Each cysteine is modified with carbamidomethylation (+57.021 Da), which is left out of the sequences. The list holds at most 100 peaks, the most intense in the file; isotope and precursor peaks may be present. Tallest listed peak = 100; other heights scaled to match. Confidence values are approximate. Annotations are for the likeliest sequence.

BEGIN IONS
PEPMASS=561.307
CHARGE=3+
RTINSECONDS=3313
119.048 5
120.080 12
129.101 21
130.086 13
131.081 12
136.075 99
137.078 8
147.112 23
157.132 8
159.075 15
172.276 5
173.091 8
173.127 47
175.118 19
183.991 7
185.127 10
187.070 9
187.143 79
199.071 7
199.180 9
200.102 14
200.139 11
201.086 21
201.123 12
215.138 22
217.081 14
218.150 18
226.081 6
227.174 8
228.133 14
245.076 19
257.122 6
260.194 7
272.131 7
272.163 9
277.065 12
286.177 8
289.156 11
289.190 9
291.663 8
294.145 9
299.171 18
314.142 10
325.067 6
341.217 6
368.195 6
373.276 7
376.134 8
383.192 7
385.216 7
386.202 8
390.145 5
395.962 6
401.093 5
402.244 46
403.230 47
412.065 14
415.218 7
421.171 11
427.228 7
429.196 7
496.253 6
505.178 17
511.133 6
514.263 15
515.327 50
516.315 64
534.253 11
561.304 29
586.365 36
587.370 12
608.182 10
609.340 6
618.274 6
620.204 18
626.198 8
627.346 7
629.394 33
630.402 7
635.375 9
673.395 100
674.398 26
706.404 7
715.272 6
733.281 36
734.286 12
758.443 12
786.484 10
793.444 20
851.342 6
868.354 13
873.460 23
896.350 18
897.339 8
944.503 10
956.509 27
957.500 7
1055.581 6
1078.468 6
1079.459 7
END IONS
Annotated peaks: {"147.112": "y1", "260.194": "y2", "373.276": "y3", "187.143": "y3++", "635.375": "y5", "706.404": "y6", "793.444": "y7", "956.509": "y8", "1055.581": "y9", "201.123": "b2", "272.163": "b3", "514.263": "b5", "627.346": "b6", "129.101": "y1-H2O", "130.086": "y1-NH3", "383.192": "b4-NH3", "496.253": "b5-H2O", "609.340": "b6-H2O", "173.127": "a2", "314.142": "internal AQN", "421.171": "internal SAFD", "427.228": "internal IAQN", "120.080": "F immonium", "136.075": "Y immonium", "137.078": "Y immonium M+1"}
Best candidate: SIAQNIVYSAFDIIK, 0.99
Mods: none
Monoisotopic mass: 1680.9087 Da
Matched intensity: 29%
Backbone bonds with an ion: 11 of 14
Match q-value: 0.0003
Neutral mass: 1680.899 Da

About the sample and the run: Proteins were cut into peptides with trypsin. Instrument: Orbitrap Exploris 480; fragmentation: HCD.